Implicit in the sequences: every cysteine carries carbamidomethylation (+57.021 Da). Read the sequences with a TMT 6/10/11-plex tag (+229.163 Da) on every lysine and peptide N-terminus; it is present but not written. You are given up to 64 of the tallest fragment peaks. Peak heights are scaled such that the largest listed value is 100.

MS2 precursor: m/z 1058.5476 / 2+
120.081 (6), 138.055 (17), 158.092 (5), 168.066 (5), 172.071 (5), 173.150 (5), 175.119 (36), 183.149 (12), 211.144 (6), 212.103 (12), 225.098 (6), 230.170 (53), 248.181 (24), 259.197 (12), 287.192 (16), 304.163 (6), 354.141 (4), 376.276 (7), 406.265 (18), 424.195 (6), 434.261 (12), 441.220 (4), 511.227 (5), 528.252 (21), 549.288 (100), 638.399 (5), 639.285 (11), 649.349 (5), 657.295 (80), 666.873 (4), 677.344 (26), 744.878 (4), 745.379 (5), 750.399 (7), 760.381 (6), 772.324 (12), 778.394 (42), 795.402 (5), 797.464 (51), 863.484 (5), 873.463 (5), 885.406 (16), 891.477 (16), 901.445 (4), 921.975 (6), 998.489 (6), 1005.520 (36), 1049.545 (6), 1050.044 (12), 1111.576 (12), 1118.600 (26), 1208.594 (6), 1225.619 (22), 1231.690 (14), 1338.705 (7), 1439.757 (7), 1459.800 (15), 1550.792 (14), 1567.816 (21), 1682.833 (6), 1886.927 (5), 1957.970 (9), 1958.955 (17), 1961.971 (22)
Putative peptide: GFDQTINLILDESHER [99%]
Precursor error: +0.3 ppm; Intensity explained: 76%; Protein match: U6 snRNA-associated Sm-like protein LSm8 (LSM8, O95777); Residues: 29-44; Species: Homo sapiens; Residues the ladder does not order: none
Peaks accounted for:
120.081 6 imm. F
138.055 17 unassigned
158.092 5 y1-NH3
168.066 5 unassigned
172.071 5 unassigned
173.150 5 unassigned
175.119 36 y1
183.149 12 unassigned
211.144 6 unassigned
212.103 12 unassigned
225.098 6 internal SH
230.170 53 intact tag
248.181 24 unassigned
259.197 12 a1
287.192 16 b1
304.163 6 y2
354.141 4 internal ESH
376.276 7 unassigned
406.265 18 a2
424.195 6 y3-NH3
434.261 12 b2
441.220 4 y3
511.227 5 y4-NH3
528.252 21 y4
549.288 100 b3
638.399 5 unassigned
639.285 11 y5-H2O
649.349 5 a4
657.295 80 y5
666.873 4 unassigned
677.344 26 b4
744.878 4 unassigned
745.379 5 unassigned
750.399 7 a5
760.381 6 b5-H2O
772.324 12 y6
778.394 42 b5
795.402 5 unassigned
797.464 51 unassigned
863.484 5 a6
873.463 5 b6-H2O
885.406 16 y7
891.477 16 b6
901.445 4 unassigned
921.975 6 unassigned
998.489 6 y8
1005.520 36 b7
1049.545 6 p-H2O++
1050.044 12 p-NH3++
1111.576 12 y9
1118.600 26 b8
1208.594 6 y10-NH3
1225.619 22 y10
1231.690 14 b9
1338.705 7 y11
1439.757 7 y12
1459.800 15 b11
1550.792 14 y13-NH3
1567.816 21 y13
1682.833 6 y14
1886.927 5 unassigned
1957.970 9 unassigned
1958.955 17 unassigned
1961.971 22 unassigned

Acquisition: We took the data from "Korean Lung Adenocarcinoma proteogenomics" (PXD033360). Material from Homo sapiens was analysed. Digestion protease: trypsin. The peptide ions were fragmented by HCD; the mass spectrometer was Q Exactive.